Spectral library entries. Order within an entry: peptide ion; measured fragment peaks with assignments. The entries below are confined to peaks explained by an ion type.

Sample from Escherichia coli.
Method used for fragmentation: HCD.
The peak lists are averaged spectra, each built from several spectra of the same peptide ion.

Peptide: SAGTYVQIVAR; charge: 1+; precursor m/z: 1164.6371
(112.0874, 0.12) <immonium R-NH3>,(175.1187, 1.00) <y1>,(246.1563, 0.13) <y2>,(345.2262, 0.07) <y3>,(421.2074, 0.06) <internal GTYV>,(462.1989, 0.21) <b5-H2O>,(480.2101, 0.12) <b5>,(561.2681, 0.16) <b6-H2O>,(579.2808, 0.13) <b6>,(689.3271, 0.11) <b7-H2O>
(707.3360, 0.17) <b7>,(802.4146, 0.12) <b8-H2O>,(820.4199, 0.16) <b8>,(1146.6224, 0.13) <prec-H2O>,(1147.6176, 0.16) <prec-NH3>
Conf.: 99%

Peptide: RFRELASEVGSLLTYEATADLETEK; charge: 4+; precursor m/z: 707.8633
(197.1287, 0.12) <internal LT-H2O>,(201.1234, 0.08) <internal SL>,(215.1392, 0.21) <internal LT>,(237.1233, 0.25) <internal TY-CO>,(265.1184, 0.23) <internal TY>,(293.1133, 0.24) <internal YE>,(377.2032, 0.31) <y3>,(495.2630, 0.10) <b8²⁺>,(506.2457, 0.16) <y4>,(520.6232, 0.15) <b14³⁺>
(573.3048, 0.10) <b10²⁺>,(607.8174, 0.30) <b11-H2O²⁺>,(616.8230, 0.56) <b11²⁺>,(619.3304, 0.28) <y5>,(664.3596, 0.12) <b12-H2O²⁺>,(673.3653, 0.96) <b12²⁺>,(729.9071, 0.71) <b13²⁺>,(734.3565, 0.42) <y6>,(771.4257, 1.00) <b14-H2O²⁺>,(780.4312, 0.64) <b14²⁺>
(805.3973, 0.45) <y7>,(861.9613, 0.22) <b15²⁺>,(906.4413, 0.52) <y8>,(926.4846, 0.32) <b16²⁺>,(959.4679, 0.15) <y9-H2O>,(977.4786, 0.54) <y9>,(1106.5254, 0.31) <y10>,(1269.5854, 0.11) <y11>
Conf.: 99%

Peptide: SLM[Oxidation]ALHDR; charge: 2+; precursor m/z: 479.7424
(110.0713, 0.30) <immonium H>,(112.0870, 0.05) <immonium R-NH3>,(158.0924, 0.06) <y1-NH3>,(173.1286, 1.00) <a2>,(175.1191, 0.50) <y1>,(191.0848, 0.06) <internal M[Oxidation]A-CO>,(201.1235, 0.22) <b2>,(219.0802, 0.05) <internal M[Oxidation]A>,(225.0984, 0.21) <internal HD-CO>,(253.0934, 0.06) <internal HD>
(290.1463, 0.10) <y2>,(348.1573, 0.06) <b3>,(410.1781, 0.10) <y3-NH3>,(427.2051, 0.27) <y3>,(540.2892, 0.22) <y4>,(594.2978, 0.05) <y5-NH3>,(611.3268, 0.41) <y5>,(694.3630, 0.48) <y6-CH4SO>,(758.3615, 0.09) <y6>
Conf.: 99%

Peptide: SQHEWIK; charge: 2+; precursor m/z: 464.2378
(84.0446, 0.15) <immonium E-H2O>,(84.0811, 0.92) <immonium K-NH3>,(86.0967, 0.97) <immonium L/I>,(101.0710, 0.11) <immonium Q>,(102.0551, 0.11) <immonium E>,(110.0714, 1.00) <immonium H>,(129.1022, 0.90) <y1-H2O>,(130.0862, 0.76) <y1-NH3>,(147.1127, 0.84) <y1>,(159.0914, 0.10) <immonium W>
(216.0975, 0.17) <b2>,(239.1137, 0.08) <internal HE-CO>,(249.0978, 0.15) <internal HE-H2O>,(260.1966, 0.12) <y2>,(267.1085, 0.32) <internal HE>,(335.1460, 0.12) <b3-H2O>,(353.1563, 0.14) <b3>,(356.6889, 0.33) <y5²⁺>,(435.1764, 0.14) <internal HEW-H2O>,(446.2759, 0.12) <y3>
(453.1872, 0.17) <internal HEW>,(482.1986, 0.19) <b4>,(566.2685, 0.09) <internal HEWI>,(575.3134, 0.15) <y4>,(712.3748, 0.22) <y5>
Conf.: 99%